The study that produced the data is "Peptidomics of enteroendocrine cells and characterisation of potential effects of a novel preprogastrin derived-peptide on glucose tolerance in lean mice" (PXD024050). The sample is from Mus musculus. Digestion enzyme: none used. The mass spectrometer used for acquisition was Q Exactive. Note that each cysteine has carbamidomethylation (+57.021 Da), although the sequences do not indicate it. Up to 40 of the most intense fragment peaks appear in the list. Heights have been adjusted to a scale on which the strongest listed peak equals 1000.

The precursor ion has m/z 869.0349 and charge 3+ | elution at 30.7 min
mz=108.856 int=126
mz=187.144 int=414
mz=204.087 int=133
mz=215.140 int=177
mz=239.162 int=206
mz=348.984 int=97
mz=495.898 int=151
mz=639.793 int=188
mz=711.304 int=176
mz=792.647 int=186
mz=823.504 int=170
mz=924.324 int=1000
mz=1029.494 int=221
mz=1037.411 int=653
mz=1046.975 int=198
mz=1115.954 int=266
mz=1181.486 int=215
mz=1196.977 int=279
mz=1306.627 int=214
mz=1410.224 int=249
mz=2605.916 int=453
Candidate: ITCSAKNNKCEDFICNCDREA
Chance of being right: 90%
Next best: none
Modifications: only the fixed ones; Calculated mass: 2604.0825 Da; Mass error: +0.1 ppm; Protein: Phospholipase A2 (Pla2g1b, Q9Z0Y2); Organism: Mus musculus; Precursor neutral mass: 2604.083 Da; Order not shown by the fragments: I1-T2, C3-D12, C15-D18, R19-A21
Ion assignments: 924.324 (y7) | 1037.411 (y8) | 187.144 (a2) | 1115.954 (b18 2+) | 215.140 (b2) | 711.304 (b12 2+)